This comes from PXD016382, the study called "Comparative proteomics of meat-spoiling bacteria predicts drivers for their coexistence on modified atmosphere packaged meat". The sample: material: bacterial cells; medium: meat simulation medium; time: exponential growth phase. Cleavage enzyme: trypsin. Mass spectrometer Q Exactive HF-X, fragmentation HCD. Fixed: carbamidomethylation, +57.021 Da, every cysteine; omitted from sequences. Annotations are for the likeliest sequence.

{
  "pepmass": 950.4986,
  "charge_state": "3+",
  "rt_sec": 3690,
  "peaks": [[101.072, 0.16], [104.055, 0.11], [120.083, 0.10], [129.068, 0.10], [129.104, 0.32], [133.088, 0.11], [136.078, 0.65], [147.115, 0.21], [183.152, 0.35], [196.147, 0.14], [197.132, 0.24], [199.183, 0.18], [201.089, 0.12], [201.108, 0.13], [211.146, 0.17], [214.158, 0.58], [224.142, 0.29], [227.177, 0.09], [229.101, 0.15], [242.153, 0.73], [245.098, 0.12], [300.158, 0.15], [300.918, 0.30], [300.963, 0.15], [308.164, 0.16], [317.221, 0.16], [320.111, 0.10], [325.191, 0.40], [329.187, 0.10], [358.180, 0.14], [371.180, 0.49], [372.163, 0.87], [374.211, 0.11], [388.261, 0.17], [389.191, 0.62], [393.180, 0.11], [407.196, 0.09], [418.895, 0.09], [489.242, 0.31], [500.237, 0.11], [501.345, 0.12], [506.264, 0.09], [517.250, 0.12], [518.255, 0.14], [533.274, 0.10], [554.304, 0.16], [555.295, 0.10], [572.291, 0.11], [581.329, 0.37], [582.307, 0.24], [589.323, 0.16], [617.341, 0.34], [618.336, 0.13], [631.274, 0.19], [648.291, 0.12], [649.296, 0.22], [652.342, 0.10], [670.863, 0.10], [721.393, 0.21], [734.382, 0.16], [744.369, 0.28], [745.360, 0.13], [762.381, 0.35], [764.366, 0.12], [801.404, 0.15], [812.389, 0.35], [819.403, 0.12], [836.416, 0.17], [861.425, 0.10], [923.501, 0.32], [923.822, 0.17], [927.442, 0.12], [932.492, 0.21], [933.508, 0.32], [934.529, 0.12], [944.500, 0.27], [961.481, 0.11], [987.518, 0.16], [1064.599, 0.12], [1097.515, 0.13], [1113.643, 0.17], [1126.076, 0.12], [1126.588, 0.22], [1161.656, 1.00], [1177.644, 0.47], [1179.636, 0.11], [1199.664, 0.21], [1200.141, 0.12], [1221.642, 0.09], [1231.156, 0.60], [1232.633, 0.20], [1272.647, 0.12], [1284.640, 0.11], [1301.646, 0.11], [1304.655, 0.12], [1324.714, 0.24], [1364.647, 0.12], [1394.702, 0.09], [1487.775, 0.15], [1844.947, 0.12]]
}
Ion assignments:
101.072: a1
104.055: imm(M)
129.068: internal-AG
129.104: y1-H2O
136.078: imm(Y)
147.115: y1
183.152: internal-PI-CO
201.108: internal-PM-CO
211.146: internal-PI
214.158: a2
224.142: b2-H2O
229.101: internal-PM
242.153: b2
245.098: internal-M[Oxidation]P
317.221: y3
325.191: b3-CH4SO
358.180: internal-LM[Oxidation]P
371.180: b3-H2O
372.163: b3-NH3
374.211: internal-PIY
388.261: y4
389.191: b3
407.196: internal-YDK
489.242: internal-PIYD
501.345: y5
581.329: y11++
582.307: b5-NH3
617.341: internal-PIYDK
744.369: b6-H2O
745.360: b6-NH3
762.381: b6
836.416: b13-NH3++
944.500: parent-H2O+++
987.518: b8-H2O
1064.599: y10
1126.076: y19++
1126.588: y19++ isotope
1161.656: y11
1231.156: y21++
1304.655: y22++
1324.714: y12
1487.775: y13
1844.947: y16
Proposed sequence: QLM[Oxidation]PIYDKPM[Oxidation]IYYPMSTLMLAGIK [confident]
Modifications: oxidation on M3 and oxidation on M10
Chemical formula: C131H209N27O35S4
Error: +15.9 ppm
Share of listed intensity explained: 59%
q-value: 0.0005
Neutral mass: 2848.474 Da
Order taken from the database: Q1-L2, P4-I5, D7-K8, P9-I11, M15-M19, G22-I23